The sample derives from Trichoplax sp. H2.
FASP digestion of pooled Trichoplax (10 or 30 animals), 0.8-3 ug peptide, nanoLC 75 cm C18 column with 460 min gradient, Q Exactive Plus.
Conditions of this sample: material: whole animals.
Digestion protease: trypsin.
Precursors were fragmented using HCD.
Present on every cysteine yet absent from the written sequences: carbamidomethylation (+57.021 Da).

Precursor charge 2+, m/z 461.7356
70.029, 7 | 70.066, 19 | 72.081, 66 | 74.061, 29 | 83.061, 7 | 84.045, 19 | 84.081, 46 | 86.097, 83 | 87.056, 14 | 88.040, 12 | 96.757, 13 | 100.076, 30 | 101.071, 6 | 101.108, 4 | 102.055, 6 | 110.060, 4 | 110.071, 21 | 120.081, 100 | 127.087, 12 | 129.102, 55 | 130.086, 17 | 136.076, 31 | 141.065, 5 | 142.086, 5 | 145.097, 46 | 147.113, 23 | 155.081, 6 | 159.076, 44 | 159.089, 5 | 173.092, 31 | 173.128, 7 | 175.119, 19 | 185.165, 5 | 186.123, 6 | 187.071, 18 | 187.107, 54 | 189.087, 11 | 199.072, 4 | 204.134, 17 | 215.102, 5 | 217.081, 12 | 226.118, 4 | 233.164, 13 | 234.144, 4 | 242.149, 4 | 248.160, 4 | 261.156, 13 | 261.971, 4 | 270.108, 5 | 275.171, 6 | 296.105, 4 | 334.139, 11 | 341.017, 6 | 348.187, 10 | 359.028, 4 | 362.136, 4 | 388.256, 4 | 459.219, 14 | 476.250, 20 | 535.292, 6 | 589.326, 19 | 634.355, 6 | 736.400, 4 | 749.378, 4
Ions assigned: y1 147.113, y2 234.144, y3 348.187, y4 476.250, y5 589.326, y6 736.400, b2 187.071, b3 334.139, y1-H2O 129.102, y1-NH3 130.086, y4-NH3 459.219, a1 88.040, a2 159.076, imm. Q-NH3 84.045, imm. K-NH3 84.081, imm. L/I 86.097, imm. N 87.056, imm. Q 101.071, imm. K 101.108, imm. F 120.081
Candidate: DAFIQNSK
Match confidence: 99%
Error: +1.1 ppm
Bond coverage: 6 of 7
Neutral mass: 921.457 Da